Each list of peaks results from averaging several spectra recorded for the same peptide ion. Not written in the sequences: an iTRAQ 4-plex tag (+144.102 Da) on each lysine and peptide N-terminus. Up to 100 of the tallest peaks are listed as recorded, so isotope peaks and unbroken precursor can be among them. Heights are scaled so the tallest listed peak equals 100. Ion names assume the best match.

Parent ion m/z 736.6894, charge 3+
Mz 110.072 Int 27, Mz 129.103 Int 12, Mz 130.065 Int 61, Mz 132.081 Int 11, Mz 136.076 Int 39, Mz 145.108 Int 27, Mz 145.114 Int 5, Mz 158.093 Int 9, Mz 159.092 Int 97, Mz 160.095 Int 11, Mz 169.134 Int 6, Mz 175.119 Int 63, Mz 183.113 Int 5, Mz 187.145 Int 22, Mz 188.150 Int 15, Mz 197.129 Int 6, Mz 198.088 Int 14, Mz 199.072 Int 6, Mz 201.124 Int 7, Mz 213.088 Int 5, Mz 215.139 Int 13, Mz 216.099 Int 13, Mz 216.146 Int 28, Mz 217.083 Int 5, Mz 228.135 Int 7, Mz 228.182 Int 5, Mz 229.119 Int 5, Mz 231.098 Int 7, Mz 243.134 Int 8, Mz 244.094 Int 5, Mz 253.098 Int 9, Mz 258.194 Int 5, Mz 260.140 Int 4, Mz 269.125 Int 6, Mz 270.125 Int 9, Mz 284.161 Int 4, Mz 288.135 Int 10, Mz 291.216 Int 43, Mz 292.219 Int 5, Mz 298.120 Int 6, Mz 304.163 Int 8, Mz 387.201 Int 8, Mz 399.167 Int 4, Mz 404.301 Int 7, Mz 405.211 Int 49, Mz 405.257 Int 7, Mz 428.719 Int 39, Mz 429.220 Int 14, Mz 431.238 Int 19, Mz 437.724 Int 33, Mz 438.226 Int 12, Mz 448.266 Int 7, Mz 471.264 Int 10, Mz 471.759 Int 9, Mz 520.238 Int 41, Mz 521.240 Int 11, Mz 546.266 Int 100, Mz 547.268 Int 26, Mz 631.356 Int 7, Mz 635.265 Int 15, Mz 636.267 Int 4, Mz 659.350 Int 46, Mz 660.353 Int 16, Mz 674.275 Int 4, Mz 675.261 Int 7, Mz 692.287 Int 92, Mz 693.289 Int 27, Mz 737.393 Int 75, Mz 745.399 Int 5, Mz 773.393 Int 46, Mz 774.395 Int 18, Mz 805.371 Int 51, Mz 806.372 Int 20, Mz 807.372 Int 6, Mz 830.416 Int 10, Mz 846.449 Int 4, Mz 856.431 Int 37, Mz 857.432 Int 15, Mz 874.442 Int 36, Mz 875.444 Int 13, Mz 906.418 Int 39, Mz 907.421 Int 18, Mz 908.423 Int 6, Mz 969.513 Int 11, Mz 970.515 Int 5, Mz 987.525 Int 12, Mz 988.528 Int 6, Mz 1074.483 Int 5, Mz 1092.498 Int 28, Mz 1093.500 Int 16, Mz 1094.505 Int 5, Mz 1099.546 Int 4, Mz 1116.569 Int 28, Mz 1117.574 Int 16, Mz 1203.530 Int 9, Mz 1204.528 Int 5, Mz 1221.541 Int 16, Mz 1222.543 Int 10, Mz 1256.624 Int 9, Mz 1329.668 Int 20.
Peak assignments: 175.119 is y1 | 304.163 is y2 | 405.211 is y3 | 520.238 is y4 | 635.265 is y5 | 692.287 is y6 | 805.371 is y7 | 906.418 is y8 | 1092.498 is y9 | 1221.541 is y10 | 216.146 is b1 | 431.238 is b3 | 546.266 is b4 | 659.350 is b5 | 773.393 is b6 | 874.442 is b7 | 987.525 is b8 | 1116.569 is b9 | 158.093 is y1-NH3 | 387.201 is y3-H2O | 674.275 is y6-H2O | 675.261 is y6-NH3 | 1074.483 is y9-H2O | 1203.530 is y10-H2O | 856.431 is b7-H2O | 969.513 is b8-H2O | 1099.546 is b9-NH3 | 188.150 is a1 | 631.356 is a5 | 745.399 is a6 | 846.449 is a7 | 187.145 is internal TL-CO | 197.129 is internal TL-H2O | 198.088 is internal SQ-H2O | 199.072 is internal DT-H2O | 201.124 is internal DL-CO | 213.088 is internal TE-H2O | 215.139 is internal TL | 216.099 is internal SQ | 217.083 is internal DT | 228.135 is internal LN | 229.119 is internal DL | 231.098 is internal TE | 243.134 is internal LE | 244.094 is internal QD | 260.140 is internal WT-CO | 270.125 is internal WT-H2O | 288.135 is internal WT | 429.220 is internal LEW | 159.092 is Imm-W | 145.108 is cleaved tag | 160.095 is Imm-W+i | 521.240 is y4+i | 547.268 is b4+i | 636.267 is y5+i | 660.353 is b5+i | 693.289 is y6+i | 774.395 is b6+i | 806.372 is y7+i | 807.372 is y7+2i | 857.432 is b7-H2O+i | 875.444 is b7+i | 907.421 is y8+i | 908.423 is y8+2i | 970.515 is b8-H2O+i | 988.528 is b8+i | 1093.500 is y9+i | 1094.505 is y9+2i | 1117.574 is b9+i | 1204.528 is y10-H2O+i | 1222.543 is y10+i
Proposed peptides:
1. ASQDLNTLEWTIGDDTER, near certain
PTMs: only the fixed ones; Molecular formula: C90[13C]3H146N25[15N]O36; Calculated monoisotopic mass: 2207.0464 Da; Share of listed intensity explained: 74%

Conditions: Taxonomy: Plasmodium falciparum. Peptide fragmentation: HCD.